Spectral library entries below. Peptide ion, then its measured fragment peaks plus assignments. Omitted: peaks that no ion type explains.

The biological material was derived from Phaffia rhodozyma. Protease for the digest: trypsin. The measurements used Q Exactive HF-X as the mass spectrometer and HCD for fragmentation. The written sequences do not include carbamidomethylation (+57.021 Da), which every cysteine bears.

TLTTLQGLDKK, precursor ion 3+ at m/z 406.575
129.102 38 y1-H2O
130.086 12 y1-NH3
147.113 23 y1
187.144 100 a2
197.128 8 b2-H2O
215.139 17 b2
275.208 25 y2
298.175 10 b3-H2O
451.768 7 y8++
502.292 9 y9++
560.341 19 y5
671.372 14 y6-NH3
688.399 9 y6
801.481 19 y7
Estimated confidence: almost certain

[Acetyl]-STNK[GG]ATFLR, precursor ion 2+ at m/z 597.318
120.081 5 imm F
130.050 3 b1
175.119 31 y1
198.087 4 internal-TN-H2O
213.087 13 b2-H2O
216.098 9 internal-TN
271.177 3 y2-NH3
288.203 15 y2
314.182 3 internal-K[GG]A
327.130 4 b3-H2O
345.140 3 b3
357.187 5 internal-NK[GG]
425.251 9 y6++
435.271 24 y3
458.234 5 internal-TNK[GG]
482.272 6 y7++
523.789 3 y8-H2O++
524.284 5 y8-NH3++
529.274 3 internal-TNK[GG]A
532.796 9 y8++
536.319 52 y4
570.251 5 b4-NH3
587.278 6 b4
589.346 4 y5-H2O
607.356 100 y5
849.494 29 y6
946.510 4 y7-NH3
963.538 15 y7
Estimated confidence: almost certain

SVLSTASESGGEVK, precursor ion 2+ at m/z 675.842
159.113 85 a2
169.098 17 b2-H2O
187.108 100 b2
246.181 11 y2
268.129 15 internal-GEV-H2O
286.139 16 internal-GEV
300.192 25 b3
357.213 11 y3-H2O
473.728 24 y10-H2O++
576.298 30 y6
705.346 12 y7
792.373 60 y8
863.410 50 y9
964.457 45 y10
1051.490 80 y11
1164.574 36 y12
Estimated confidence: almost certain